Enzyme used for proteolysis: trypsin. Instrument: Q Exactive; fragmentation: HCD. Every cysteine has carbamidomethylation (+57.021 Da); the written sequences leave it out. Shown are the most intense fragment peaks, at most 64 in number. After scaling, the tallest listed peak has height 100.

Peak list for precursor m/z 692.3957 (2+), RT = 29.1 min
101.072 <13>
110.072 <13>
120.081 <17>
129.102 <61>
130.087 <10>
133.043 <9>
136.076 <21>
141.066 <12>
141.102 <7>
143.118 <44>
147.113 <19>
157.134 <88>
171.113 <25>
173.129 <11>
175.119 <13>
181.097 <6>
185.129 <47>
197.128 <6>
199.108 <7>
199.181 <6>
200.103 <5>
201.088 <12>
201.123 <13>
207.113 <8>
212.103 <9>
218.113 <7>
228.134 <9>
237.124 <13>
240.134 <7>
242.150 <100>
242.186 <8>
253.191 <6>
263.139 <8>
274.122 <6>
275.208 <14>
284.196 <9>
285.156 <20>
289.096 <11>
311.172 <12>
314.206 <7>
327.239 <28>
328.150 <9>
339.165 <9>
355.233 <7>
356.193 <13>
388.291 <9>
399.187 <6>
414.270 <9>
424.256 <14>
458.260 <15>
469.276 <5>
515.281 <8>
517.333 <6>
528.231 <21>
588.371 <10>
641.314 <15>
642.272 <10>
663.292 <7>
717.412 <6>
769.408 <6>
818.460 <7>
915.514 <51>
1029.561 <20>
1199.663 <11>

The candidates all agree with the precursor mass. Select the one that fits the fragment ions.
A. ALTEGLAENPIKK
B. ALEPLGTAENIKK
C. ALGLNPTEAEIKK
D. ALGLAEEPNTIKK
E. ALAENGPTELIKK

Option C: ALGLNPTEAEIKK. The b and y ions that match come to 5 for A, 5 for B, 16 for C, 9 for D and 5 for E.

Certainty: confident
Identified fragments:
129.102: y1-H2O
130.087: y1-NH3
143.118: internal LG-CO
147.113: y1
157.134: a2
171.113: internal LG
181.097: internal PT-H2O
185.129: b2
199.108: internal PT
201.088: internal EA
212.103: internal NP
228.134: internal LN
242.150: b3
242.186: internal IK
275.208: y2
284.196: internal LGL
285.156: internal GLN
327.239: a4
328.150: internal PTE
355.233: b4
388.291: y3
399.187: internal PTEA
458.260: y8++
469.276: b5
515.281: y9++
517.333: y4
528.231: internal PTEAE
588.371: y5
641.314: internal PTEAEI
717.412: y6
818.460: y7
915.514: y8
1029.561: y9
1199.663: y11